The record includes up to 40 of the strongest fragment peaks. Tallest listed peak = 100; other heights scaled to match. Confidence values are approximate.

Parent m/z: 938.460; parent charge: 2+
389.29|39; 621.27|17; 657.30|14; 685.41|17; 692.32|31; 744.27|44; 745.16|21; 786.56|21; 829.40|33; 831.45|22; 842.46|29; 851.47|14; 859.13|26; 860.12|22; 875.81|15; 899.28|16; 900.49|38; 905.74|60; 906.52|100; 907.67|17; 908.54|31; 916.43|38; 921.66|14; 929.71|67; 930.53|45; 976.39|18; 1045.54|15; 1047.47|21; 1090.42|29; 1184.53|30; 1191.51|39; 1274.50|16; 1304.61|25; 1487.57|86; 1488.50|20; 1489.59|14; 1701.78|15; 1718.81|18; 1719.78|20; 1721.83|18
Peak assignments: 389.29 [y3 +LTR], 692.32 [y6 +GMD], 829.40 [y7 +H], 976.39 [y8 +F], 1090.42 [y9 +N], 1191.51 [y10 +T], 1304.61 [y11 +L], 685.41 [b3 +[TMT6plex]-NC[Nethylmaleimide]L], 786.56 [b4 +T], 900.49 [b5 +N], 1047.47 [b6 +F], 1184.53 [b7 +H], 621.27 [b8++ +G], 1487.57 [b10 +MD], 744.27 [b10++], 1701.78 [b12 +LT], 851.47 [b12++], 657.30 [a3], 929.71 [prec-H2O++], 1488.50 [b10 M+1]
Call: [TMT6plex]-NC[Nethylmaleimide]LTNFHGMDLTR
Conf.: near certain
Modifications: a TMT 6/10/11-plex tag on the N-terminus and N-ethylmaleimide on C2; Calculated mass: 1874.8970 Da; Share of listed intensity explained: 53%; Bond coverage: 9 of 12; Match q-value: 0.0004; Precursor neutral mass: 1874.905 Da

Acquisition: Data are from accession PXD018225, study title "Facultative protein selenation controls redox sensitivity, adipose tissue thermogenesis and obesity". Derived from Mus musculus. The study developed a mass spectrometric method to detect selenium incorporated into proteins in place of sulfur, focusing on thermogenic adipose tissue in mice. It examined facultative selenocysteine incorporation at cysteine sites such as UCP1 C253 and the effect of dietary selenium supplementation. Protein cleavage by trypsin. Acquired on LTQ Orbitrap Velos with CID. Fragment tolerance: 0.5 m/z.